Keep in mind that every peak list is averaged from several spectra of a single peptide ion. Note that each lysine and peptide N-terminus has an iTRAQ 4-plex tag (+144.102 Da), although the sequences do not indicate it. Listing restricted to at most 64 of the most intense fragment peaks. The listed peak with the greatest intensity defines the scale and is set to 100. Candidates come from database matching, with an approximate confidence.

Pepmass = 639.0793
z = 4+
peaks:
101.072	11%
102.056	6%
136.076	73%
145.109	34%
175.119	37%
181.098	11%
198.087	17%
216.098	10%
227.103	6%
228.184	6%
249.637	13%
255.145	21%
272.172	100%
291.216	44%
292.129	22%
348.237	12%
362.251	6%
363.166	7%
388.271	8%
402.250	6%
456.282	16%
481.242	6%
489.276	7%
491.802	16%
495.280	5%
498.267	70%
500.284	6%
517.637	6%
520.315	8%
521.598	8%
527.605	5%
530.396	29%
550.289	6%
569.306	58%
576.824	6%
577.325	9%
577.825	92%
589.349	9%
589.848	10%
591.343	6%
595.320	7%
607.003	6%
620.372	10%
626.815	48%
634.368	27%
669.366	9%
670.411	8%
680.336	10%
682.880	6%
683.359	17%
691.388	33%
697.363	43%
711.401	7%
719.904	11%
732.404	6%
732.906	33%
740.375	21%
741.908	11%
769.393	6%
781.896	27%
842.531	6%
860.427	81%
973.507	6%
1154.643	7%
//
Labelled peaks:
y1+ 175.119
y2+ 272.172
y4+ 498.267
y4++ 249.637
y5+ 569.306
y6+ 697.363
y7+ 860.427
y8+ 973.507
b2+ 530.396
b5+ 842.531
b9++ 626.815
b10++ 683.359
b11++ 740.375
y2-NH3+ 255.145
y4-NH3+ 481.242
y6-NH3+ 680.336
b6-H3PO4++ 456.282
b7-H3PO4++ 491.802
b8-H3PO4++ 520.315
b9-H3PO4+ 1154.643
b9-H3PO4++ 577.825
b10-H3PO4++ 634.368
b11-H3PO4++ 691.388
b12-H3PO4++ 741.908
b12-H2O++ 781.896
int. SQ-H2O 198.087
int. SQ 216.098
int. PE 227.103
int. YQ 292.129
int. YQA 363.166
imm(Q) 101.072
imm(E) 102.056
imm(Y) 136.076
cleaved tag 145.109
Match: IKPSQS(ph)AGDINTIYQAPEPR
P(correct): 0.75
Also possible: IKPS(ph)QSAGDINTIYQAPEPR (0.20)
Organism: Mus musculus

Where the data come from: The material is from Mus musculus. Fragment ions were generated by HCD.